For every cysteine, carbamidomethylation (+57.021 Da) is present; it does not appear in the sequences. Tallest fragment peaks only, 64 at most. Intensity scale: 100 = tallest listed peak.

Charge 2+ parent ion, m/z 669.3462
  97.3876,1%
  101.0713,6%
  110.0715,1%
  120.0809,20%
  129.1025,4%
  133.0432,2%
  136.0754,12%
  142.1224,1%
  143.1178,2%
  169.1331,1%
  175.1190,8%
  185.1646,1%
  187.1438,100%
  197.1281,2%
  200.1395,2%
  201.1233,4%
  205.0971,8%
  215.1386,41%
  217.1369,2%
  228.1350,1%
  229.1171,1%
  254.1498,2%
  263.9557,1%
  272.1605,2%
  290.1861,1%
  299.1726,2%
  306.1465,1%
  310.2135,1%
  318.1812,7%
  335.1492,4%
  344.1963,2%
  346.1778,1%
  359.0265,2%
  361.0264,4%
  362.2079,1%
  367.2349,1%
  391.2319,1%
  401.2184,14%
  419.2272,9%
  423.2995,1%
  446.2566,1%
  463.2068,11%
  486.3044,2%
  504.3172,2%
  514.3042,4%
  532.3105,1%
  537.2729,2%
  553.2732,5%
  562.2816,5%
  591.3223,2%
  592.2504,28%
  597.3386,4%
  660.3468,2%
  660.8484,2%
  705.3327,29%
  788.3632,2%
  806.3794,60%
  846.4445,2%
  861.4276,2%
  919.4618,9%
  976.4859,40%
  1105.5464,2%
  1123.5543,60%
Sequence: TIFGLTLEQCR - firm
Modifications: only the fixed ones; Calculated mass: 1336.6809 Da; Backbone bonds with an ion: 9 of 10; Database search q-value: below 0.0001; Source protein: Bifunctional purine biosynthesis protein ATIC (NEZAVI_LOCUS11841, A0A9P0MQ80); Protein positions: 384-394; Species: Nezara viridula; Neutral mass: 1336.678 Da; Order taken from the database: T1-I2
Fragment annotation: [(101.0713, "imm Q"), (120.0809, "imm F"), (133.0432, "imm C(cam)"), (175.1190, "y1"), (187.1438, "a2"), (197.1281, "b2-H2O"), (205.0971, "internal FG"), (215.1386, "b2"), (254.1498, "internal GLT-H2O"), (272.1605, "internal GLT"), (318.1812, "internal IFG"), (335.1492, "y2"), (344.1963, "b3-H2O"), (362.2079, "b3"), (391.2319, "a4"), (401.2184, "b4-H2O"), (419.2272, "b4"), (463.2068, "y3"), (504.3172, "a5"), (514.3042, "b5-H2O"), (532.3105, "b5"), (553.2732, "y9-H2O(2+)"), (562.2816, "y9(2+)"), (592.2504, "y4"), (660.3468, "p-H2O(2+)"), (660.8484, "p-H2O(2+) iso1"), (705.3327, "y5"), (788.3632, "y6-H2O"), (806.3794, "y6"), (919.4618, "y7"), (976.4859, "y8"), (1105.5464, "y9-H2O"), (1123.5543, "y9")]

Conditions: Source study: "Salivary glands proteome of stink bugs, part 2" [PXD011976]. Source organism: Nezara viridula. The sample: material: salivary glands; sex and stage: mature female; extract: soluble protein extract, trypsin digest. The peptides result from digestion with trypsin. Measurements were performed with Q Exactive Plus as the instrument.